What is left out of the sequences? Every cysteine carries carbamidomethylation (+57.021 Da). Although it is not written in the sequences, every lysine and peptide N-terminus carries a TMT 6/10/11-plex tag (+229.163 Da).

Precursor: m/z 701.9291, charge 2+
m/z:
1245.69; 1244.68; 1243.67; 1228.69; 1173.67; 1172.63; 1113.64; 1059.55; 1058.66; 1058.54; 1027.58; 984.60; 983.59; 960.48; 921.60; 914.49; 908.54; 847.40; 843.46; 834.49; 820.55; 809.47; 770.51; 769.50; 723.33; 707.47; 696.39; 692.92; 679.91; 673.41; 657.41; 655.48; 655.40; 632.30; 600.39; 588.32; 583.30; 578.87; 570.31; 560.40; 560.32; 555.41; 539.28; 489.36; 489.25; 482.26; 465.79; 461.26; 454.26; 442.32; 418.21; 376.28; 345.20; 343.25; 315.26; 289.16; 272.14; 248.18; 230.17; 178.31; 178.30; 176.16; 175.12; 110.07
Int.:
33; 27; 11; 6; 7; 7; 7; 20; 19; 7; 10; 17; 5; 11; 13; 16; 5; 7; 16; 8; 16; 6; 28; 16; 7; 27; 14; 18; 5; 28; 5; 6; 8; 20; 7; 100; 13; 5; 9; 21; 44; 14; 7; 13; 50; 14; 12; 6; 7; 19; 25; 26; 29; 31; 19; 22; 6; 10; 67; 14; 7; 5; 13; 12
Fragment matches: 376.28 -> y1 | 489.36 -> y2 | 560.40 -> y3 | 707.47 -> y4 | 820.55 -> y5 | 921.60 -> y6 | 1058.66 -> y7 | 345.20 -> b1 | 482.26 -> b2 | 583.30 -> b3 | 696.39 -> b4 | 843.46 -> b5 | 914.49 -> b6 | 1027.58 -> b7 | 454.26 -> a2 | 692.92 -> precursor-H2O++ | 110.07 -> H immonium | 230.17 -> intact tag
Best candidate: DHTLFALK
Est. probability: 99%
Mods: only the fixed ones; Chemical formula: C60[13C]8H109N13[15N]2O16; Theoretical neutral mass: 1401.8386 Da; Mass error: +3.6 ppm; Cleavages seen: 7 of 7; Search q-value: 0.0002; Precursor neutral mass: 1401.844 Da; Order not shown by the fragments: none
Likely also present: IVIVDVDENR, 2+, precursor 700.90. Ions: 175.12 -> y1 | 289.16 -> y2 | 418.21 -> y3 | 442.32 -> b2 | 555.41 -> b3 | 632.30 -> y5 | 769.50 -> b5 | 983.59 -> b7 | 1058.54 -> y9

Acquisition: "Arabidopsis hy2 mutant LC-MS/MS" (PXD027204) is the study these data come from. The sample analysed here came from Arabidopsis thaliana. Recorded for this sample: strain: Col-4; material: seedlings; genotype: wild type; medium: half-strength Murashige and Skoog, 1% sucrose, agar; fraction: 5. Proteins were cut into peptides with trypsin. Measured on Orbitrap Fusion Lumos (HCD).